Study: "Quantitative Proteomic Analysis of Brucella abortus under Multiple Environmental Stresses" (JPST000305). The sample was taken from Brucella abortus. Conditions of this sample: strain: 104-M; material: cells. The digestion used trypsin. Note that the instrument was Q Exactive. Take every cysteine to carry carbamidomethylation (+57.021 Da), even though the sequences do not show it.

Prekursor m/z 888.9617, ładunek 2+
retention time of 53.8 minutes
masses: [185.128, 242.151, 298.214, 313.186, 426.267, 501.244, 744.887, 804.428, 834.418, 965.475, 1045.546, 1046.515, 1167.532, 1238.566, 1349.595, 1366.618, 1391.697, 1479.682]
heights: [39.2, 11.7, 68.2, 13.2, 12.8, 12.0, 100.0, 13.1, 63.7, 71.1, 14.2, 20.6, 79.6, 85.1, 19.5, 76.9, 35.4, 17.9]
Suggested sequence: LAIIQASDMPVHYYR (99%)
Precursor error: +3.4 ppm | Explained intensity: 74% | Bonds covered: 8 of 14 | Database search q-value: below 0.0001
Matched peaks:
mz,ion
185.128,b2
242.151,int. IQ
298.214,b3
313.186,int. IQA
501.244,y3
834.418,y6
965.475,y7
1167.532,y9
1238.566,y10
1349.595,y11-NH3
1366.618,y11
1479.682,y12